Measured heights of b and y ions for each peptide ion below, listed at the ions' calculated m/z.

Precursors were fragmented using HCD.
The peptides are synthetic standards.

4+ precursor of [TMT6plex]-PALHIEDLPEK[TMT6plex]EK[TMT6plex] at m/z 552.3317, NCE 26
324.705	63	b4^2
363.562	6	y5^3
376.276	10	y1
381.247	10	b5^2
398.260	12	b2
431.792	10	y3^2
445.768	12	b6^2
496.313	6	y4^2
503.282	50	b7^2
505.318	3	y2
511.344	68	b3
544.839	100	y5^2
559.824	5	b8^2

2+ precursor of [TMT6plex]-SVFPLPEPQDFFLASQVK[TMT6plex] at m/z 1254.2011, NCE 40
317.202	54	b1
376.276	36	y1
416.271	81	b2
475.344	20	y2
563.339	100	b3
603.403	13	y3
660.392	19	b4
690.435	31	y4
754.919	2	y11^2
761.472	28	y5
773.476	42	b5
874.556	16	y6
999.571	18	b7
1021.624	13	y7
1168.693	15	y8
1283.720	7	y9
1339.710	4	b10
1411.778	2	y10
1486.778	1	b11
1508.831	20	y11
1633.846	1	b12
1637.874	1	y12
1734.926	11	y13
1945.063	3	y15

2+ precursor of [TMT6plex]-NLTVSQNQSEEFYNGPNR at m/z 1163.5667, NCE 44
175.119	22	y1
289.162	2	y2
344.213	100	b1
386.215	8	y3
443.236	85	y4
457.297	43	b2
557.279	2	y5
558.345	44	b3
657.413	15	b4
720.342	3	y6
744.445	10	b5
867.411	6	y7
872.504	4	b6
986.547	4	b7
996.453	3	y8

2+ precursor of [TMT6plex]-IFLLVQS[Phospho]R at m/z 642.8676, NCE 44
175.119	21	y1
343.254	55	b1
490.323	64	b2
603.407	100	b3
716.491	60	b4
815.559	13	b5
943.618	2	b6

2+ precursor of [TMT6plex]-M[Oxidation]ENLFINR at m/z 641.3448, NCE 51
175.119	100	y1
289.162	24	y2
377.206	8	b1
402.246	12	y3
549.314	18	y4
620.291	18	b3
662.398	6	y5
733.375	7	b4
776.441	23	y6
905.484	25	y7

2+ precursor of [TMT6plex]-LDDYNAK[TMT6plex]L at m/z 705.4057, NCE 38
343.254	30	b1
458.281	54	b2
489.360	29	y2
560.397	18	y3
573.308	100	b3
639.858	28	b7^2
674.440	18	y4
736.371	14	b4
837.503	47	y5
850.414	27	b5
921.452	21	b6
952.530	25	y6
1067.557	21	y7

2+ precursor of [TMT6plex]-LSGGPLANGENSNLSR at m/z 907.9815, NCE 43
175.119	79	y1
262.151	19	y2
343.254	87	b1
375.235	16	y3
430.286	46	b2
487.308	42	b3
489.278	19	y4
544.329	100	b4
576.310	19	y5
641.382	15	b5
690.353	33	y6
754.466	54	b6
825.503	28	b7
876.417	14	y8
939.546	16	b8
990.460	12	y9
996.568	4	b9
1061.497	13	y10
1125.610	5	b10
1174.581	3	y11
1271.634	7	y12
1328.655	6	y13
1385.677	6	y14
1472.709	7	y15
1640.844	3	b15

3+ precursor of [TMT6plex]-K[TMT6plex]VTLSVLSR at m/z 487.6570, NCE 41
175.119	56	y1
262.151	6	y2
294.218	25	b1^2
343.752	17	b2^2
375.235	7	y3
394.276	35	b3^2
450.818	37	b4^2
474.303	6	y4
494.334	100	b5^2
543.868	21	b6^2
561.336	20	y5
587.428	5	b1
600.410	6	b7^2
674.420	13	y6
775.467	19	y7
787.544	4	b3
874.536	20	y8
900.628	3	b4
987.660	7	b5

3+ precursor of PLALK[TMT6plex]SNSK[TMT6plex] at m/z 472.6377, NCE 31
211.144	26	b2
282.181	20	b3
376.276	38	y1
376.765	10	b5^2
395.265	2	b4
420.281	2	b6^2
511.324	42	y5^2
567.866	42	y6^2
577.351	14	y3
603.385	100	y7^2
659.927	37	y8^2
664.383	28	y4